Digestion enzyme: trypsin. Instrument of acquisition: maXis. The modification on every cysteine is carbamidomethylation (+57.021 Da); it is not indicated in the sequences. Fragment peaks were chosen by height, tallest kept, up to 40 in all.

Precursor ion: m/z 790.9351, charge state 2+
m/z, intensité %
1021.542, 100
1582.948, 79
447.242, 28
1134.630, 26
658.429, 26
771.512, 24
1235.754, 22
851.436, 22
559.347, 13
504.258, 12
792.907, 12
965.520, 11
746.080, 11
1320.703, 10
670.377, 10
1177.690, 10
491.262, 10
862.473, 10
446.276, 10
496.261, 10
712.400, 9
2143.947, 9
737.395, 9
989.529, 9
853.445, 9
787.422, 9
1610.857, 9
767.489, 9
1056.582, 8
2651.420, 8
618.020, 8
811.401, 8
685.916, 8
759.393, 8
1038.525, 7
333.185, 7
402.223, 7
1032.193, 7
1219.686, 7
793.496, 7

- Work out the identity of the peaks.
  333.19 (y3) | 737.40 (y6) | 851.44 (y7) | 1021.54 (y9) | 1134.63 (y10) | 1320.70 (y11) | 447.24 (b3) | 504.26 (FWIG internal)

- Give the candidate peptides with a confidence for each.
  IFWIGLNQLYSAR (99%)

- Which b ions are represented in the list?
  b3.

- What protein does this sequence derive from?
  Lymphocyte antigen 75 (LY75, O60449), residues 275 to 287.

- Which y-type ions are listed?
  y3, y6, y7, y9, y10 and y11.

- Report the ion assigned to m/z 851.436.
  m/z 851.436 is identified as y7, representing the last 7 residues (NQLYSAR), charge 1+.